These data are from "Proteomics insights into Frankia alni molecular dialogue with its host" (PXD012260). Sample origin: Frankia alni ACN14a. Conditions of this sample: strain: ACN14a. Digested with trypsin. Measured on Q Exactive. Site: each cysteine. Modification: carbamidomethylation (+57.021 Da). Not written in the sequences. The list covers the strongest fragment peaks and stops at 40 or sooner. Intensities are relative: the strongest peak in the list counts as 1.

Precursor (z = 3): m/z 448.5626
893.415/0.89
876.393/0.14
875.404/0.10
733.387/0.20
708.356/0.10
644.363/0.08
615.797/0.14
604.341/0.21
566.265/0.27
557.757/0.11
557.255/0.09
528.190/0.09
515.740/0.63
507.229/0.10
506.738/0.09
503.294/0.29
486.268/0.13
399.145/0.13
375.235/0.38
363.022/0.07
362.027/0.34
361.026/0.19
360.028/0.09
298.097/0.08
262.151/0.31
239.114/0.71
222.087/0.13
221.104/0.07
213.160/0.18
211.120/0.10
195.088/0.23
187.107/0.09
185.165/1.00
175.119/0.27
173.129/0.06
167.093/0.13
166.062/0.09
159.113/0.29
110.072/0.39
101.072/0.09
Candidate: LVTHCETQLSR
Reliability: high
PTMs: only the fixed ones
Chemical formula: C55H94N18O19S
Share of listed intensity explained: 79%
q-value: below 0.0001
Taxon: Frankia alni
Precursor neutral mass: 1342.666 Da
Residues the ladder does not order: none
Interpreted peaks:
893.415/0.89 y(7)
876.393/0.14 y(7)-NH3
875.404/0.10 y(7)-H2O
733.387/0.20 y(6)
708.356/0.10 ?
644.363/0.08 ?
615.797/0.14 y(10)^2
604.341/0.21 y(5)
566.265/0.27 y(9)^2
557.757/0.11 y(9)-H2O^2+i
557.255/0.09 y(9)-H2O^2
528.190/0.09 internal THCE
515.740/0.63 y(8)^2
507.229/0.10 y(8)-NH3^2
506.738/0.09 y(8)-H2O^2
503.294/0.29 y(4)
486.268/0.13 y(4)-NH3
399.145/0.13 internal THC
375.235/0.38 y(3)
363.022/0.07 ?
362.027/0.34 ?
361.026/0.19 ?
360.028/0.09 ?
298.097/0.08 internal HC
262.151/0.31 y(2)
239.114/0.71 internal TH
222.087/0.13 ?
221.104/0.07 internal TH-H2O
213.160/0.18 b(2)
211.120/0.10 internal TH-CO
195.088/0.23 ?
187.107/0.09 ?
185.165/1.00 a(2)
175.119/0.27 y(1)
173.129/0.06 ?
167.093/0.13 ?
166.062/0.09 ?
159.113/0.29 ?
110.072/0.39 imm. H
101.072/0.09 imm. Q